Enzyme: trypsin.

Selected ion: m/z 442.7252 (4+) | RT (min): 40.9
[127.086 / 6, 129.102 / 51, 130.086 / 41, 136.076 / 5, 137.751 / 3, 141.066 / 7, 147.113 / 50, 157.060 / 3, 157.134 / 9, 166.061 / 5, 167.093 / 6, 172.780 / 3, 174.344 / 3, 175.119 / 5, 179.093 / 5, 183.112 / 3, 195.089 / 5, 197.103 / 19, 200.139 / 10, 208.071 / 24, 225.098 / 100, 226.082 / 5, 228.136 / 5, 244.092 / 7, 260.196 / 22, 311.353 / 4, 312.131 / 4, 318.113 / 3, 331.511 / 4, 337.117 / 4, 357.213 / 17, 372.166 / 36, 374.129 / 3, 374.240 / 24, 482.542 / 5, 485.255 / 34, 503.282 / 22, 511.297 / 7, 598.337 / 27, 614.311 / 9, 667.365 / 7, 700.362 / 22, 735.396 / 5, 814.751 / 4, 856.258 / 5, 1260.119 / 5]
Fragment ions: y1 +K at 147.113, y2 +L at 260.196, y3 +N at 374.240, y4 +E at 503.282, b2 +SH at 225.098, b3 +F at 372.166, b4 +L at 485.255, b5 +I at 598.337, b6 +H at 735.396, y1-H2O at 129.102, y1-NH3 at 130.086, y3-NH3 at 357.213, y5-NH3 at 614.311, a2 at 197.103, internal NL-CO at 200.139, internal EN-H2O at 226.082, internal NL at 228.136, internal EN at 244.092, internal HSS at 312.131
Sequence: SHFLIHSSNNQENLK
Assignment confidence: 0.99
Other candidates: none found
PTMs: none
Molecular formula: C76H118N24O25
Precursor error: +1.0 ppm
Order not shown by the fragments: S1-H2, S7-Q11